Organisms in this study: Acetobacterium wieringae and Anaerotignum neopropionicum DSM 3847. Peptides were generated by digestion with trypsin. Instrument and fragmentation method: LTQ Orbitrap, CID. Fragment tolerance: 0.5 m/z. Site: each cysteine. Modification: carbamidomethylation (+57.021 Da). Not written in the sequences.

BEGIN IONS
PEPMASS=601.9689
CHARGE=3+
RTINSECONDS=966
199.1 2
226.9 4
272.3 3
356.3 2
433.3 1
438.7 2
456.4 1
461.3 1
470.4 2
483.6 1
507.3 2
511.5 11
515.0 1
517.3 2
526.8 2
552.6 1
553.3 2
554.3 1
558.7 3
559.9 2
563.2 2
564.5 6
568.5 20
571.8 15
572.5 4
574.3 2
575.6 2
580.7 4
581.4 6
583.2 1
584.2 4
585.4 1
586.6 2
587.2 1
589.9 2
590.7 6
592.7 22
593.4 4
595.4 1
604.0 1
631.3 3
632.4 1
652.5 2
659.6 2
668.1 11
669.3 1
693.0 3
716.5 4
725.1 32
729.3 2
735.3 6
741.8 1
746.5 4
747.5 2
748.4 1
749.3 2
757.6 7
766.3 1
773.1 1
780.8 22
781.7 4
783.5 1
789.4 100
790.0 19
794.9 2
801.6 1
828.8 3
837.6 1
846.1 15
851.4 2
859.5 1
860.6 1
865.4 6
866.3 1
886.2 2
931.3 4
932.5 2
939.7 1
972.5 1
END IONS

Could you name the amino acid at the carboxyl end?
Arginine (R).

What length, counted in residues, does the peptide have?
15 residues.

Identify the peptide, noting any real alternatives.
ILENQANRPNFNAM(+15.99)R
Confidence: confident

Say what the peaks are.
511.5 is y8^2 | 526.8 is y13^3 | 568.5 is y9^2 | 581.4 is b5-NH3 | 668.1 is y11^2 | 725.1 is y12^2 | 780.8 is y13-H2O^2 or y13-NH3^2 | 789.4 is y13^2 | 846.1 is y14^2 | 865.4 is y7 | 866.3 is y7 isotope

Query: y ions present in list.
y7, y8, y9, y11, y12, y13 and y14.

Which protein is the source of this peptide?
Ketol-acid reductoisomerase (NADP(+)) (ilvC, A0A136WBH6, Anaerotignum neopropionicum), residues 292 to 306.

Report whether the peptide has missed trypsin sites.
The peptide contains none.

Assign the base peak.
m/z 789.4 is identified as y13^2, representing the last 13 residues (ENQANRPNFNAMR), charge 2+.